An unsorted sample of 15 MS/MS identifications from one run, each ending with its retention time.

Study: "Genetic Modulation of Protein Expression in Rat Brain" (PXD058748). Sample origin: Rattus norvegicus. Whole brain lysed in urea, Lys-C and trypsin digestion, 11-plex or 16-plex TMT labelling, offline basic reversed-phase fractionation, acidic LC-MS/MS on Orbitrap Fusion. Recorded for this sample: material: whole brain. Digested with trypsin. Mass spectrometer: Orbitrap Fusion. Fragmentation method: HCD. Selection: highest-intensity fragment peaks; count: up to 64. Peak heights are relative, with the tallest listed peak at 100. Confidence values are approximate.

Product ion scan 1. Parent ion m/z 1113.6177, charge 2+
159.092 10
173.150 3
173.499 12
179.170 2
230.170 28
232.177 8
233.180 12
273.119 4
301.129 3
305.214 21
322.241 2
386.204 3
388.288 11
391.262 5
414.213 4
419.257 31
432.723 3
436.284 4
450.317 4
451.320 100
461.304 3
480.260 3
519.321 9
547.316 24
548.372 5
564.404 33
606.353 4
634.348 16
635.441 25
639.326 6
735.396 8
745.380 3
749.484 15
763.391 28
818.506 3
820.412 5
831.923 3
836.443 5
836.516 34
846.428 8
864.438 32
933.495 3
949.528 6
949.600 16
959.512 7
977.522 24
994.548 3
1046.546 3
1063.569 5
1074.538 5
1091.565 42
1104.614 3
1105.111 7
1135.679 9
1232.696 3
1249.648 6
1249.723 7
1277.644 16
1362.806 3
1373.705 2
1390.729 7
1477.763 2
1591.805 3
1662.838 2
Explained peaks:
451.320 → y1
564.404 → y2
635.441 → y3
749.484 → y4
836.516 → y5
949.600 → y6
1135.679 → y7
1249.723 → y8
1362.806 → y9
419.257 → b1
547.316 → b2
634.348 → b3
763.391 → b4
864.438 → b5
977.522 → b6
1091.565 → b7
1277.644 → b8
1390.729 → b9
1477.763 → b10
1591.805 → b11
1662.838 → b12
818.506 → y5-H2O
1232.696 → y8-NH3
745.380 → b4-H2O
846.428 → b5-H2O
959.512 → b6-H2O
1074.538 → b7-NH3
1373.705 → b9-NH3
391.262 → a1
519.321 → a2
606.353 → a3
735.396 → a4
836.443 → a5
949.528 → a6
1063.569 → a7
1249.648 → a8
1104.614 → p-H2O²⁺
1105.111 → p-NH3²⁺
273.119 → int SNA
301.129 → int NW
386.204 → int LSNA
414.213 → int LNW
159.092 → W immonium
305.214 → whole tag
First choice: (tmtpro)-NQSETLNWLSNAIK(tmtpro)
Match confidence: confident, 99%
Retention time: 92.0 min

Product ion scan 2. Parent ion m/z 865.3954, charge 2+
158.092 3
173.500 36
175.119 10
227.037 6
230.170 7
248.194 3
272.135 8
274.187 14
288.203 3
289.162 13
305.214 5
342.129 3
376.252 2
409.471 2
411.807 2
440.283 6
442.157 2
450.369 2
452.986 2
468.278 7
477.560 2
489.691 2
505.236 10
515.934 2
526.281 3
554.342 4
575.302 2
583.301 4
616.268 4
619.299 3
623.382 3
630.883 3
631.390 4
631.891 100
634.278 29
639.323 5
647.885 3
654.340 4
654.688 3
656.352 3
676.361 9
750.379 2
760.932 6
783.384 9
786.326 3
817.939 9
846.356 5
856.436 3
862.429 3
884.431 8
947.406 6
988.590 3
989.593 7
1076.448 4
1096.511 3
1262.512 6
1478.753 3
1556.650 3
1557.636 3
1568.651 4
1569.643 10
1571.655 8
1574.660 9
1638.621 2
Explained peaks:
175.119 → y1
289.162 → y2
505.236 → y4
634.278 → y5
846.356 → y7
947.406 → y8
1076.448 → y9
1262.512 → y11
468.278 → b1
654.340 → b3
783.384 → b4
884.431 → b5
1096.511 → b7
158.092 → y1-NH3
272.135 → y2-NH3
616.268 → y5-H2O
440.283 → a1
856.436 → a5
342.129 → int PDE
305.214 → whole tag
First choice: (tmtpro)-YGEETPDESENR
Match confidence: confident, 99%
Retention time: 17.9 min

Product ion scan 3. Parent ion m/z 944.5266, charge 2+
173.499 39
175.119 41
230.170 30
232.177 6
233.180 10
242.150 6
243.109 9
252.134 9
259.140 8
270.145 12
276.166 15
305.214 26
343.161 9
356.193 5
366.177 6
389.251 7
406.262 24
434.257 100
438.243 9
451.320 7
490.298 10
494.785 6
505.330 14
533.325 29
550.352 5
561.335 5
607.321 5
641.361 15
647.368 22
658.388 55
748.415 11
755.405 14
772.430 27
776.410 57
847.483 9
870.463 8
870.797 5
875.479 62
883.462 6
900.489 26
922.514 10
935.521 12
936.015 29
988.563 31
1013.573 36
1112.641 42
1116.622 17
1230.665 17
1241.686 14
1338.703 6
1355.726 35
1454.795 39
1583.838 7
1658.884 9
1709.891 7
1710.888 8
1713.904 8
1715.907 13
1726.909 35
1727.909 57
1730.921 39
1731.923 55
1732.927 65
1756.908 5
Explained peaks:
175.119 → y1
276.166 → y2
389.251 → y3
490.298 → y4
561.335 → y5
658.388 → y6
772.430 → y7
900.489 → y8
1013.573 → y9
1112.641 → y10
1241.686 → y11
1355.726 → y12
1454.795 → y13
434.257 → b1
533.325 → b2
647.368 → b3
776.410 → b4
875.479 → b5
988.563 → b6
1116.622 → b7
1230.665 → b8
259.140 → y2-NH3
641.361 → y6-NH3
755.405 → y7-NH3
883.462 → y8-NH3
1338.703 → y12-NH3
406.262 → a1
505.330 → a2
748.415 → a4
847.483 → a5
935.521 → p-H2O²⁺
936.015 → p-NH3²⁺
242.150 → int IQ
243.109 → int QN
252.134 → int PAT-H2O
270.145 → int PAT
343.161 → int VNE
356.193 → int IQN
305.214 → whole tag
First choice: (tmtpro)-EVNEVIQNPATITR
Match confidence: confident, 99%
Retention time: 55.6 min

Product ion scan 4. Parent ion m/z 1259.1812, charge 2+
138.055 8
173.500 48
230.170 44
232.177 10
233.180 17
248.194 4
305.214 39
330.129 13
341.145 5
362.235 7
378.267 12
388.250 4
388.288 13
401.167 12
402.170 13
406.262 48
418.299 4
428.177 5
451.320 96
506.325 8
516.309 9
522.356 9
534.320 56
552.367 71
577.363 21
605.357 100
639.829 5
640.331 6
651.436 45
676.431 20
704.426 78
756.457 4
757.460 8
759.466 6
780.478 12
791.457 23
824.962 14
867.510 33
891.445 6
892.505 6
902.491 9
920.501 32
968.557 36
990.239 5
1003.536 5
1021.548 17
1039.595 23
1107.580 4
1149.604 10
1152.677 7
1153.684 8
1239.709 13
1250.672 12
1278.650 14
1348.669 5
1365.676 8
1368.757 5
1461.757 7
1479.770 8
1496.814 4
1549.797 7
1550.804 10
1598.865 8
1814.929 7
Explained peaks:
451.320 → y1
552.367 → y2
651.436 → y3
780.478 → y4
867.510 → y5
968.557 → y6
1039.595 → y7
1152.677 → y8
1239.709 → y9
1368.757 → y10
1496.814 → y11
406.262 → b1
534.320 → b2
605.357 → b3
704.426 → b4
791.457 → b5
920.501 → b6
1021.548 → b7
1149.604 → b8
1278.650 → b9
1365.676 → b10
1549.797 → b12
516.309 → b2-H2O
902.491 → b6-H2O
1003.536 → b7-H2O
378.267 → a1
506.325 → a2
577.363 → a3
676.431 → a4
892.505 → a6
1250.672 → p-NH3²⁺
305.214 → whole tag
1153.684 → y8 isotope
1550.804 → b12 isotope
First choice: (tmtpro)-TQAVSETQESLATSEVTK(tmtpro)
Match confidence: confident, 99%
Retention time: 52.5 min

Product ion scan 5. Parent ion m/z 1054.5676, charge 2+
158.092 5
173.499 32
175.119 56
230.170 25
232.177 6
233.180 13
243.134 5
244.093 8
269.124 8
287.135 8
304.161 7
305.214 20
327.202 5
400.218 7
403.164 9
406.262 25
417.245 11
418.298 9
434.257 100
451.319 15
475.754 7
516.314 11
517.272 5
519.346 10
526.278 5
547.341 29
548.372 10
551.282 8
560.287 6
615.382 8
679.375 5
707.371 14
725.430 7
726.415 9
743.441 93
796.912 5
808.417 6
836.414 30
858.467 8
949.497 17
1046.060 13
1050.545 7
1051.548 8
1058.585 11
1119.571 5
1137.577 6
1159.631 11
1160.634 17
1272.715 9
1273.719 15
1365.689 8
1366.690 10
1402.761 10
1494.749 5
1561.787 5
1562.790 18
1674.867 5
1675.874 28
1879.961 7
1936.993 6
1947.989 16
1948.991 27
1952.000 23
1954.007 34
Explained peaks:
175.119 → y1
304.161 → y2
417.245 → y3
516.314 → y4
615.382 → y5
743.441 → y6
858.467 → y7
1058.585 → y9
1159.631 → y10
1272.715 → y11
1561.787 → y13
1674.867 → y14
434.257 → b1
547.341 → b2
707.371 → b3
836.414 → b4
949.497 → b5
1050.545 → b6
1137.577 → b7
1365.689 → b9
158.092 → y1-NH3
287.135 → y2-NH3
400.218 → y3-NH3
725.430 → y6-H2O
726.415 → y6-NH3
1119.571 → b7-H2O
406.262 → a1
519.346 → a2
679.375 → a3
808.417 → a4
1046.060 → p-NH3²⁺
243.134 → int EL
244.093 → int DQ
327.202 → int QVV
403.164 → int IC(cam)E
305.214 → whole tag
1051.548 → b6 isotope
1366.690 → b9 isotope
First choice: (tmtpro)-EIC(cam)ELTSIDQVVLER
Match confidence: confident, 99%
Retention time: 92.3 min

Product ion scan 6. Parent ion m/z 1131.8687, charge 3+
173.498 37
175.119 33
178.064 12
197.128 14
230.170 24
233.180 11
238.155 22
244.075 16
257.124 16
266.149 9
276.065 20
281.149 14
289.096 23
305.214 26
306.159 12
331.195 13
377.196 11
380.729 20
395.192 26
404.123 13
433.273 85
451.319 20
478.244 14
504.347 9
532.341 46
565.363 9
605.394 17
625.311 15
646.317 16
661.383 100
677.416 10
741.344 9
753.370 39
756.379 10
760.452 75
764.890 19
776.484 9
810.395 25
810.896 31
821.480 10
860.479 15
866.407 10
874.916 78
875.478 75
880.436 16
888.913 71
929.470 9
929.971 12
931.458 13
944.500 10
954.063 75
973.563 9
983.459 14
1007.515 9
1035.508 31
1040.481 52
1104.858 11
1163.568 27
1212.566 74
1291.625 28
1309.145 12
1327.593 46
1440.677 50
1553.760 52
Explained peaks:
175.119 → y1
306.159 → y2
377.196 → y3
478.244 → y4
625.311 → y5
753.370 → y6
983.459 → y8
1040.481 → y9
1212.566 → y11
1327.593 → y12
1440.677 → y13
1553.760 → y14
433.273 → b1
532.341 → b2
661.383 → b3
760.452 → b4
875.478 → b5
1035.508 → b6
1163.568 → b7
1291.625 → b8
504.347 → a2
1007.515 → a6
257.124 → int QQ
276.065 → int DC(cam)
289.096 → int C(cam)Q
404.123 → int DC(cam)Q
305.214 → whole tag
First choice: (tmtpro)-QVEVDC(cam)QQC(cam)M(ox)LEILDTAGTEQFTAMR
Match confidence: fairly confident, 90%
Retention time: 82.3 min

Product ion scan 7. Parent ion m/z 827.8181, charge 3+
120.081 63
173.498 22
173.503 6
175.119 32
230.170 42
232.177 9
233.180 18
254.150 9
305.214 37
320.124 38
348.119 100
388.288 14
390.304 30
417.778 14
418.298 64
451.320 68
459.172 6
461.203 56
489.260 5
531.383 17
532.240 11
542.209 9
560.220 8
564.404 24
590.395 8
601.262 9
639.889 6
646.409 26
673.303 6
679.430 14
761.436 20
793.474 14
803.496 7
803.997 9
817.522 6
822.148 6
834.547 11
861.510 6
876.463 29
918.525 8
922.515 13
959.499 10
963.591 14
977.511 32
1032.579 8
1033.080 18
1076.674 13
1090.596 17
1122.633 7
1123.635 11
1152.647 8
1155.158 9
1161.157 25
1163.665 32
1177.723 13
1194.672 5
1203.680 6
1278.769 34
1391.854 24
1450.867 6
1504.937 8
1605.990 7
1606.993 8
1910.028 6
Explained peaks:
175.119 → y1
834.547 → y4
417.778 → y4²⁺
963.591 → y5
1076.674 → y6
1177.723 → y7
1278.769 → y8
639.889 → y8²⁺
1391.854 → y9
1504.937 → y10
1605.990 → y11
803.496 → y11²⁺
918.525 → y13²⁺
1032.579 → y15²⁺
418.298 → b1
531.383 → b2
646.409 → b3
761.436 → b4
876.463 → b5
977.511 → b6
1090.596 → b7
1203.680 → b8
590.395 → y2-NH3
817.522 → y4-NH3
959.499 → b6-H2O
390.304 → a1
822.148 → p-NH3³⁺
459.172 → int LDDD
305.214 → whole tag
803.997 → y11²⁺ isotope
1033.080 → y15²⁺ isotope
1606.993 → y11 isotope
First choice: (tmtpro)-ILDDDTIITTLENLK(tmtpro)R
Match confidence: confident, 99%
Retention time: 98.0 min

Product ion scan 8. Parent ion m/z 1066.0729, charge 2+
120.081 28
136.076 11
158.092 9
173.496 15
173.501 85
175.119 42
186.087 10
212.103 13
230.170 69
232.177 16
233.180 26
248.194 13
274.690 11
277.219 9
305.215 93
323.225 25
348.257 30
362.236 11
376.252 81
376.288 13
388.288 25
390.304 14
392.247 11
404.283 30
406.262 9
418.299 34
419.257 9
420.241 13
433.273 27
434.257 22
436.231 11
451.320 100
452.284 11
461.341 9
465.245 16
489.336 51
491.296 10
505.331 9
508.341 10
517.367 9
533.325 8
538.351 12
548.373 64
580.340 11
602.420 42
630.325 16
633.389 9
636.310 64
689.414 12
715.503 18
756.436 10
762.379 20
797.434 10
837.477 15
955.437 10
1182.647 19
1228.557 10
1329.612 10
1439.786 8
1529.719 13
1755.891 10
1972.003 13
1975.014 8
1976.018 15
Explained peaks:
175.119 → y1
436.231 → y3
636.310 → y5
1228.557 → y11
1329.612 → y12
1529.719 → y14
1755.891 → y16
376.252 → b1
489.336 → b2
602.420 → b3
715.503 → b4
158.092 → y1-NH3
348.257 → a1
461.341 → a2
120.081 → F immonium
136.076 → Y immonium
305.215 → whole tag
First choice: (tmtpro)-ALLISTGYSLGDAEFNR
Match confidence: confident, 99%
Retention time: 91.6 min

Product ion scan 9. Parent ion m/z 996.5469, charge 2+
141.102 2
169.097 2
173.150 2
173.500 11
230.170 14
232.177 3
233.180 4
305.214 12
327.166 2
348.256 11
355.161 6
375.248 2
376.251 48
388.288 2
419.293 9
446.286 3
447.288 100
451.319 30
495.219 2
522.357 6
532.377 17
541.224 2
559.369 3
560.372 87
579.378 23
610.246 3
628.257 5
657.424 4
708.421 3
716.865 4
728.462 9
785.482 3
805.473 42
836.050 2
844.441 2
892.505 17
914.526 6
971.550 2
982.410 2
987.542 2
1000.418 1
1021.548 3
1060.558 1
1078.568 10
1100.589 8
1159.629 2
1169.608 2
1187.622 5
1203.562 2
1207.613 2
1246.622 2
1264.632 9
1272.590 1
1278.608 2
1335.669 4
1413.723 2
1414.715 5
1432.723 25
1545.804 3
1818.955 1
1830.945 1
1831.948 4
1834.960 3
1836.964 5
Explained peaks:
451.319 → y1
522.357 → y2
579.378 → y3
708.421 → y4
805.473 → y5
892.505 → y6
1021.548 → y7
1078.568 → y8
1207.613 → y9
1264.632 → y10
1335.669 → y11
1432.723 → y12
716.865 → y12²⁺
1545.804 → y13
376.251 → b1
447.288 → b2
560.372 → b3
657.424 → b4
728.462 → b5
785.482 → b6
914.526 → b7
971.550 → b8
1100.589 → b9
1187.622 → b10
1413.723 → b12
1060.558 → y8-H2O
1246.622 → y10-H2O
1414.715 → y12-H2O
1169.608 → b10-H2O
348.256 → a1
419.293 → a2
532.377 → a3
1159.629 → a10
987.542 → p-H2O²⁺
141.102 → int PA-CO
169.097 → int PA
355.161 → int PAGE
541.224 → int PAGEGE
305.214 → whole tag
First choice: (tmtpro)-AALPAGEGESPEGAK(tmtpro)
Match confidence: confident, 99%
Retention time: 36.7 min

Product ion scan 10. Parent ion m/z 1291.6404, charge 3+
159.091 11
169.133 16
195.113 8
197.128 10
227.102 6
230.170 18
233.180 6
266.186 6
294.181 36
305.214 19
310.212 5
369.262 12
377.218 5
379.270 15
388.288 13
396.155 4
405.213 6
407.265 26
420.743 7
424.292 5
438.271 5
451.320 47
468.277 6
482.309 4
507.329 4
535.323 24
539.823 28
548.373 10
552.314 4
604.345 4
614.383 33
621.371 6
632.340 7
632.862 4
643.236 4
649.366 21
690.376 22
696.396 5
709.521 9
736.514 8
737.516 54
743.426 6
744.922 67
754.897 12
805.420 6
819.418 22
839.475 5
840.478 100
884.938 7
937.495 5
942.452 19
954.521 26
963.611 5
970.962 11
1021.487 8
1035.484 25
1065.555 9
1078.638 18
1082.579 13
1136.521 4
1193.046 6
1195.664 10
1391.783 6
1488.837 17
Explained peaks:
451.320 → y1
614.383 → y2
743.426 → y3
840.478 → y4
420.743 → y4²⁺
954.521 → y5
1082.579 → y6
1195.664 → y7
1391.783 → y9
696.396 → y9²⁺
1488.837 → y10
744.922 → y10²⁺
737.516 → b1
369.262 → b1²⁺
963.611 → b3
482.309 → b3²⁺
1078.638 → b4
539.823 → b4²⁺
632.862 → b5²⁺
690.376 → b6²⁺
754.897 → b7²⁺
819.418 → b8²⁺
884.938 → b9²⁺
942.452 → b10²⁺
970.962 → b11²⁺
1035.484 → b12²⁺
1193.046 → b14²⁺
937.495 → y5-NH3
1065.555 → y6-NH3
709.521 → a1
169.133 → int PV-CO
195.113 → int PP
197.128 → int PV
227.102 → int PE
294.181 → int PPV
310.212 → int PVI
407.265 → int PPVI
438.271 → int PVIQ
535.323 → int PPVIQ
552.314 → int PVIQN
643.236 → int PEDWD
649.366 → int PPVIQN
159.091 → W immonium
305.214 → whole tag
First choice: (tmtpro)-K(tmtpro)PEDWDEEMDGEWEPPVIQNPEYK(tmtpro)
Match confidence: confident, 99%
Retention time: 89.3 min

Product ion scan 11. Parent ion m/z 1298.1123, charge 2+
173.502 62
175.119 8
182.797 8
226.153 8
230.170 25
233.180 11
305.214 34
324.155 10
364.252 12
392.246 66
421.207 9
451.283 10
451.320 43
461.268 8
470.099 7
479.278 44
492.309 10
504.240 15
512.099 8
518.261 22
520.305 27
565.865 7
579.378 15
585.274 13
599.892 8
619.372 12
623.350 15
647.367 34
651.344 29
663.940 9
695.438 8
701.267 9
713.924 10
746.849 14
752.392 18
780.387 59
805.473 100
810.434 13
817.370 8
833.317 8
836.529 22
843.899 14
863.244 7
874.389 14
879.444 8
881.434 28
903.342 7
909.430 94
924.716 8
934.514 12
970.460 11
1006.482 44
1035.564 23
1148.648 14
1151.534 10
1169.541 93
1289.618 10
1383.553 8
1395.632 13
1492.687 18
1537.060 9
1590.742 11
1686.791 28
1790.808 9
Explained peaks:
175.119 → y1
504.240 → y4
817.370 → y7
874.389 → y8
1169.541 → y11
585.274 → y11²⁺
1395.632 → y13
1492.687 → y14
746.849 → y14²⁺
1686.791 → y16
843.899 → y16²⁺
392.246 → b1
520.305 → b2
651.344 → b3
780.387 → b4
909.430 → b5
1006.482 → b6
1151.534 → y11-H2O
364.252 → a1
492.309 → a2
623.350 → a3
752.392 → a4
881.434 → a5
324.155 → int EPP
421.207 → int EPPP
518.261 → int PPPPE
305.214 → whole tag
First choice: (tmtpro)-SQMEEPPPPEPPTGPSEAEER
Match confidence: confident, 99%
Retention time: 37.2 min

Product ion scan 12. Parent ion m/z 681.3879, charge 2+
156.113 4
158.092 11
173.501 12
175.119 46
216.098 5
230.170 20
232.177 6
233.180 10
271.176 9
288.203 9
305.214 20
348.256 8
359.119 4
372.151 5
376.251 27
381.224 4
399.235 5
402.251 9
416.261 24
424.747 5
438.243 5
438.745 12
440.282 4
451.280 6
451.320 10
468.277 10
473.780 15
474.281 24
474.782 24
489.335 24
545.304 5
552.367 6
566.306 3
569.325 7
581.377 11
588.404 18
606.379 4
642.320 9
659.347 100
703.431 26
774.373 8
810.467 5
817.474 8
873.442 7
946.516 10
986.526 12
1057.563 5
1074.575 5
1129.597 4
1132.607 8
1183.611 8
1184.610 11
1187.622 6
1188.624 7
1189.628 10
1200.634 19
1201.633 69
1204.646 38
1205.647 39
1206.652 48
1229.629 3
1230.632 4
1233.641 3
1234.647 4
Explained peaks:
175.119 → y1
288.203 → y2
416.261 → y3
545.304 → y4
659.347 → y5
774.373 → y6
873.442 → y7
986.526 → y8
376.251 → b1
489.335 → b2
588.404 → b3
703.431 → b4
817.474 → b5
946.516 → b6
1074.575 → b7
158.092 → y1-NH3
271.176 → y2-NH3
399.235 → y3-NH3
642.320 → y5-NH3
348.256 → a1
359.119 → int DNE
372.151 → int NEQ
305.214 → whole tag
First choice: (tmtpro)-ALVDNEQLR
Match confidence: confident, 99%
Retention time: 34.7 min

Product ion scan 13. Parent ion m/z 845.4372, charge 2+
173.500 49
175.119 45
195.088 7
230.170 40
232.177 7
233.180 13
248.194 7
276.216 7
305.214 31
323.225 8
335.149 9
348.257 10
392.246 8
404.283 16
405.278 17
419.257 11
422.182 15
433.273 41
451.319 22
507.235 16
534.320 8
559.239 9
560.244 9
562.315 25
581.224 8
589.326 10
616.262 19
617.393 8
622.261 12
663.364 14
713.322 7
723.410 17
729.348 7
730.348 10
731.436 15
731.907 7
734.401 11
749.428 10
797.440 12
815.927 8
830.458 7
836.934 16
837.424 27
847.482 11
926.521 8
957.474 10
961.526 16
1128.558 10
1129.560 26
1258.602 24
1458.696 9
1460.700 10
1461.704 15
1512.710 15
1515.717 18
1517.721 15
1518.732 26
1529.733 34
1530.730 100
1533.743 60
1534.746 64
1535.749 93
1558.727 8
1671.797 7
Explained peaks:
175.119 → y1
335.149 → y2
422.182 → y3
559.239 → y4
616.262 → y5
729.348 → y6
1128.558 → y10
433.273 → b1
562.315 → b2
663.364 → b3
734.401 → b4
847.482 → b5
961.526 → b6
830.458 → b5-NH3
405.278 → a1
534.320 → a2
305.214 → whole tag
First choice: (tmtpro)-QETAINIGHSC(cam)R
Match confidence: confident, 99%
Retention time: 23.1 min

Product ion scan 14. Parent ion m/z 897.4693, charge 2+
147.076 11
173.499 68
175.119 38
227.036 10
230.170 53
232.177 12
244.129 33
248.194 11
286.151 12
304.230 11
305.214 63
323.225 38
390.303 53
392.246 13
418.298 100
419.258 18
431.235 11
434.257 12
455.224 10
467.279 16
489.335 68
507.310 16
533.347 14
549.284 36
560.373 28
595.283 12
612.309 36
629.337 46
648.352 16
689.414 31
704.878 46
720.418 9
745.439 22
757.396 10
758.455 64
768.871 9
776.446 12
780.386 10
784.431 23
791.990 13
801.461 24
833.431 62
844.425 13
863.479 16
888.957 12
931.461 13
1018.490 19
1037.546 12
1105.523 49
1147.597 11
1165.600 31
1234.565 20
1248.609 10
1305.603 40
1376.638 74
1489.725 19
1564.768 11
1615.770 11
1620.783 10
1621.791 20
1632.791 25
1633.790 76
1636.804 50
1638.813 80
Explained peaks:
175.119 → y1
431.235 → y3
629.337 → y5
757.396 → y6
844.425 → y7
931.461 → y8
1018.490 → y9
1105.523 → y10
1234.565 → y11
1305.603 → y12
1376.638 → y13
418.298 → b1
489.335 → b2
560.373 → b3
689.414 → b4
776.446 → b5
863.479 → b6
1037.546 → b8
1165.600 → b9
286.151 → y2-NH3
612.309 → y5-NH3
1147.597 → b9-H2O
390.303 → a1
888.957 → p-NH3²⁺
455.224 → int QPTQ
305.214 → whole tag
First choice: (tmtpro)-LAAESSSSQPTQQR
Match confidence: confident, 99%
Retention time: 18.7 min

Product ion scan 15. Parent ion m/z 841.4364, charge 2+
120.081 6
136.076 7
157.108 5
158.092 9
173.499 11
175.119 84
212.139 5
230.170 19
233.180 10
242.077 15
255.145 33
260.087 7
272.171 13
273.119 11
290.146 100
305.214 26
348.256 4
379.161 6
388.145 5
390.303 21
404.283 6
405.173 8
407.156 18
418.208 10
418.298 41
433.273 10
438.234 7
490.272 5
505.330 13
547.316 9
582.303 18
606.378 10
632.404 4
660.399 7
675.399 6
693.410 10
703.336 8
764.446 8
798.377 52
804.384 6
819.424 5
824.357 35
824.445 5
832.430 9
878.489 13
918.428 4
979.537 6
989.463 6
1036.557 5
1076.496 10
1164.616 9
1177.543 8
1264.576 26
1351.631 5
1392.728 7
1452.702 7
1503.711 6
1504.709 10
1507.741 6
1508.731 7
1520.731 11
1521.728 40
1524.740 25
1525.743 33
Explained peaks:
175.119 → y1
290.146 → y2
405.173 → y3
703.336 → y6
804.384 → y7
918.428 → y8
989.463 → y9
1076.496 → y10
1177.543 → y11
1264.576 → y12
418.298 → b1
505.330 → b2
606.378 → b3
693.410 → b4
764.446 → b5
878.489 → b6
979.537 → b7
1036.557 → b8
1164.616 → b9
1392.728 → b11
1507.741 → b12
157.108 → y1-H2O
158.092 → y1-NH3
273.119 → y2-NH3
388.145 → y3-NH3
675.399 → b4-H2O
390.303 → a1
832.430 → p-H2O²⁺
305.214 → whole tag
First choice: (tmtpro)-LSTSANTGQIDDR
Match confidence: confident, 99%
Retention time: 27.0 min